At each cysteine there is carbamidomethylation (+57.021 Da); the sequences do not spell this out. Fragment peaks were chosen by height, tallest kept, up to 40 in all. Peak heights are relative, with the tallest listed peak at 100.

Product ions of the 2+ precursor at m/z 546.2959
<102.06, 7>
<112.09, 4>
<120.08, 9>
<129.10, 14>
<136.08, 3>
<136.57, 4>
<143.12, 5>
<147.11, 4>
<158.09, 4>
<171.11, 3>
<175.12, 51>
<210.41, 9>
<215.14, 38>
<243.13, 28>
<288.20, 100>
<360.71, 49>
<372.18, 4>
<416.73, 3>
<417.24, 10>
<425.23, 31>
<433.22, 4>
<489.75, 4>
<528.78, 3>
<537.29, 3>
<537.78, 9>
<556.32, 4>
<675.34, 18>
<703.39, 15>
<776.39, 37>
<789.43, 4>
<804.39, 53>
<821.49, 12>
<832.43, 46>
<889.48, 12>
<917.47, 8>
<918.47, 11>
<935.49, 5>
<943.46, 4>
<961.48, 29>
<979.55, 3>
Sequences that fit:
  LEEFREIR | confident
Mods: none
Elemental formula: C48H78N14O15
Theoretical neutral mass: 1090.5771 Da
Bonds covered: 6 of 7
Protein: Transporter gate domain protein (CD630_05190, Q188W4)
Position in protein: 209-216
Organism: Clostridioides difficile
Ions assigned: 175.12 is y1; 288.20 is y2; 417.24 is y3; 360.71 is y5^2+; 425.23 is y6^2+; 489.75 is y7^2+; 243.13 is b2; 372.18 is b3; 675.34 is b5; 804.39 is b6; 917.47 is b7; 158.09 is y1-NH3; 556.32 is y4-NH3; 703.39 is y5-NH3; 832.43 is y6-NH3; 961.48 is y7-NH3; 215.14 is a2; 776.39 is a6; 889.48 is a7; 537.29 is parent-H2O^2+; 537.78 is parent-NH3^2+; 433.22 is int(EFR); 102.06 is imm E; 112.09 is imm R-NH3; 120.08 is imm F

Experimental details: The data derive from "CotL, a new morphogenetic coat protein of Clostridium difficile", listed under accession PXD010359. Derived from Clostridioides difficile 630. The sample: strain: 630; material: spores; extract: total spore proteins, urea 8 M. The peptides result from digestion with trypsin. Instrument = Q Exactive HF; fragmentation = HCD.